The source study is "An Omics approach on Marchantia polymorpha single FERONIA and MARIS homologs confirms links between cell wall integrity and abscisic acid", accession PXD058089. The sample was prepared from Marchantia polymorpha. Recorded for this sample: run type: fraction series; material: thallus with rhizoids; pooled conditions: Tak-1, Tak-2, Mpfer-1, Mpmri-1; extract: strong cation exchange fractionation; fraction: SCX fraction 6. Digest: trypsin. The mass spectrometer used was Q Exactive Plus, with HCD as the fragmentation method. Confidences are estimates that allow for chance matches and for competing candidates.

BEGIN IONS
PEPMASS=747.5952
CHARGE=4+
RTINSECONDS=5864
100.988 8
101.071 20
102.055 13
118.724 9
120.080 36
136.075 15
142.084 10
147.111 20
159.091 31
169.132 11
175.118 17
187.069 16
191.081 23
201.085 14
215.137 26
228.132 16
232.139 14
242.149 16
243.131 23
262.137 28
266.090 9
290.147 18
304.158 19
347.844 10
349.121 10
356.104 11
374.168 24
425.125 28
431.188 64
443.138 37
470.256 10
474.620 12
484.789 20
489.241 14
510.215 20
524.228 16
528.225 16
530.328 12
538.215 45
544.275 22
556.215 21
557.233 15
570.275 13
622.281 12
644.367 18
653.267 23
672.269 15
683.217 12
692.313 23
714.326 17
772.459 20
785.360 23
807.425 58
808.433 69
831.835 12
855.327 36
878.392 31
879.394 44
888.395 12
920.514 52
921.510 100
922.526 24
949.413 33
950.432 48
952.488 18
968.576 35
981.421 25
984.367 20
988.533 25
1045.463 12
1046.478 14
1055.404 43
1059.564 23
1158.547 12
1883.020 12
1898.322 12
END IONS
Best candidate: IEDAVDAAIQWLDHNQLAESDEFDDK (0.99)
Monoisotopic mass: 2986.3468 Da
Error: +1.6 ppm
Intensity explained: 23%
Cleavages seen: 12 of 25
Taxon: Marchantia polymorpha
Order not fixed by the main ion series: I1-E2, D3-A7, I9-Q10, W11-L12, D13-L17, S20-D21, F23-D24
Peak identities: {"y9": 1055.404, "immonium F": 120.080, "y7": 855.327, "immonium W": 159.091, "y2": 262.137, "a2": 215.137, "y16^2": 981.421, "y5": 653.267, "b8": 785.360, "b2": 243.131, "immonium Q": 101.071, "y1": 147.111, "y8": 984.367, "b7": 714.326, "y4": 524.228, "immonium E": 102.055, "y14^2": 831.835}